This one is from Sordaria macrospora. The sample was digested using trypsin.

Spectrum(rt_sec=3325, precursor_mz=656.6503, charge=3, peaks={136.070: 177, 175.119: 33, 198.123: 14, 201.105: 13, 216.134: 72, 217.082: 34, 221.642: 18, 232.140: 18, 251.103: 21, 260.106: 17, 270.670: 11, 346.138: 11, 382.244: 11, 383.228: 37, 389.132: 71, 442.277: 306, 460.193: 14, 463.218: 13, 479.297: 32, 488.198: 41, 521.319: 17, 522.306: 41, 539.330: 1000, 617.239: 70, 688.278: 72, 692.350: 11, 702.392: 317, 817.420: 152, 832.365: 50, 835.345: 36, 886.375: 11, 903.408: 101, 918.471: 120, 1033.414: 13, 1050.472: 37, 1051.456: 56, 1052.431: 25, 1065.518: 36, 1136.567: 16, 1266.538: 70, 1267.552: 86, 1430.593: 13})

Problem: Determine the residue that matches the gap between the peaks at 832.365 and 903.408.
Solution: Subtraction gives 71.043, which matches the residue mass of alanine (A) (71.037).

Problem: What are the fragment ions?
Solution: 175.119 (y1) | 198.123 (b2-H2O) | 216.134 (b2) | 217.082 (int. TD) | 221.642 (y4²⁺) | 232.140 (y2) | 260.106 (int. C(cam)V) | 389.132 (int. PMC(cam)) | 442.277 (y4) | 488.198 (int. PMC(cam)V) | 522.306 (y5-NH3) | 539.330 (y5) | 617.239 (int. PMC(cam)VE) | 688.278 (int. PMC(cam)VEA) | 702.392 (y6) | 817.420 (y7) | 832.365 (b7) | 886.375 (b8-NH3) | 903.408 (b8) | 918.471 (y8) | 1050.472 (b9) | 1136.567 (y10) | 1266.538 (b11) | 1267.552 (b11 iso1)

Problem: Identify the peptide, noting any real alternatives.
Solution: SKPMC(cam)VEAFTDYPPLGR
Reliability: 0.99

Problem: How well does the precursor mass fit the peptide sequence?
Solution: m/z calculated: 656.6500. Resulting error: +0.5 ppm.

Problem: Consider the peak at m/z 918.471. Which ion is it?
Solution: m/z 918.471 is y8: the last 8 residues (TDYPPLGR), charge 1+.

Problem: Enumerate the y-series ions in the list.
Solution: y1, y2, y4, y5, y6, y7, y8 and y10.

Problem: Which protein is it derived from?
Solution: Elongation factor 1-alpha (TEF, Q09069), residues 406 to 422.